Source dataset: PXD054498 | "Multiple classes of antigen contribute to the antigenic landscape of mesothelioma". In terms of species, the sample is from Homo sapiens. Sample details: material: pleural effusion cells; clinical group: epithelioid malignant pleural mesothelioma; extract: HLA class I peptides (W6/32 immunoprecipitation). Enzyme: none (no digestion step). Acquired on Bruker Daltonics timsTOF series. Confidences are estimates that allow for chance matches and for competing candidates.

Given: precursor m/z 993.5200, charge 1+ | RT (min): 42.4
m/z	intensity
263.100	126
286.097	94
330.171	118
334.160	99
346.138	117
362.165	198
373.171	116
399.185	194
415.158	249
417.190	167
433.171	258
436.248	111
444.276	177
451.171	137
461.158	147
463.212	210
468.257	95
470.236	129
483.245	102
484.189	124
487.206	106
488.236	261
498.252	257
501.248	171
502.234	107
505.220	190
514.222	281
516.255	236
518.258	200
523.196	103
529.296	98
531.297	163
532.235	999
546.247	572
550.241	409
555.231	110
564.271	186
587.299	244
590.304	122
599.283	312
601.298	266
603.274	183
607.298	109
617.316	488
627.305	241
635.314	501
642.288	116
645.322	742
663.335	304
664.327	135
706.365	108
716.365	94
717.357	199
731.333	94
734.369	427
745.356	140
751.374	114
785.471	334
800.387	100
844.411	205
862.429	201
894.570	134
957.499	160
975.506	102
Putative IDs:
1. VFDTSIAQL [very high, 98%]
Calculated monoisotopic mass: 992.5179 Da
Precursor error: -5.2 ppm
Cleavages seen: 6 of 8
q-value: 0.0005
Protein match: E3 ubiquitin-protein ligase SIAH1 (SIAH1, Q8IUQ4)
Protein positions: 258-266
Peak annotations: 334.16 [a3+], 362.17 [b3+], 417.19 [int. DTSI], 444.28 [y4+], 451.17 [int. FDTS], 463.21 [b4+], 531.30 [y5+], 532.24 [b5-H2O+], 550.24 [b5+], 645.32 [b6-H2O+], 663.34 [b6+], 664.33 [b6+ iso1], 706.37 [a7+], 716.37 [b7-H2O+], 734.37 [b7+], 844.41 [b8-H2O+], 862.43 [b8+], 975.51 [prec-H2O+]